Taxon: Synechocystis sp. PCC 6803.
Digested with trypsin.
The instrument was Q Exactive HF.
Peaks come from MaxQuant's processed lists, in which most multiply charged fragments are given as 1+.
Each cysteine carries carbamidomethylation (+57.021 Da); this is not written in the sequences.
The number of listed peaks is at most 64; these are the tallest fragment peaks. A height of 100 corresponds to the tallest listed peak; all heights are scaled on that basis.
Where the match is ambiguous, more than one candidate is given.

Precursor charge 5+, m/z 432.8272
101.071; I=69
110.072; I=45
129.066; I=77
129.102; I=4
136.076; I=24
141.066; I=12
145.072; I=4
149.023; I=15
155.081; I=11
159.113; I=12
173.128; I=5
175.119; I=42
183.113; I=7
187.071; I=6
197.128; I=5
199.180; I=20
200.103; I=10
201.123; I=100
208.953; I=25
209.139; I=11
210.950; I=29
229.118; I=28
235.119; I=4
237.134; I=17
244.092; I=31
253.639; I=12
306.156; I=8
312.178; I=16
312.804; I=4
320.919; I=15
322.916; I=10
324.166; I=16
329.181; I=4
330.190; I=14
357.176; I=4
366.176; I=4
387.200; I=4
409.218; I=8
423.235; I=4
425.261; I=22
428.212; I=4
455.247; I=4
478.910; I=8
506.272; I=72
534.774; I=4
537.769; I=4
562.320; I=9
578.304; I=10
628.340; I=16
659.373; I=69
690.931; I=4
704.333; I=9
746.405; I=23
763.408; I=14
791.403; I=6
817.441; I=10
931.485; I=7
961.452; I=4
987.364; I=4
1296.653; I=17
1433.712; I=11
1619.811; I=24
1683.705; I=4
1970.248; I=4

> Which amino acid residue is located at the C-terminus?
Arginine (R).

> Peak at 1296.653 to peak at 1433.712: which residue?
The residue matching the gap of 137.059 is histidine (H), residue mass 137.059.

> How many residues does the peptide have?
The peptide has 20 residues.

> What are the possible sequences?
- AGADIISVHVEHNASPHLHR (secure, 99%)

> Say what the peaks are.
175.119 y_1, 312.178 y_2, 425.261 y_3, 562.320 y_4, 659.373 y_5, 330.190 y_5++, 746.405 y_6, 817.441 y_7, 931.485 y_8, 534.774 y_9++, 1296.653 y_11, 1433.712 y_12, 1619.811 y_14, 578.304 y_15+++, 129.066 b_2, 200.103 b_3, 428.212 b_5, 101.071 a_2, 173.128 IS-CO internal, 183.113 IS-H2O internal, 187.071 AD internal, 201.123 IS internal, 209.139 VH-CO internal, 229.118 DI internal, 235.119 PH internal, 237.134 VH internal, 244.092 GAD internal, 306.156 SVH-H2O internal, 324.166 SVH internal, 357.176 GADI internal, 366.176 HVE internal, 423.235 SVHV internal, 110.072 imm H

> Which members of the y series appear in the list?
y1, y2, y3, y4, y5, y6, y7, y8, y9, y11, y12, y14 and y15.

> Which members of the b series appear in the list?
b2, b3 and b5.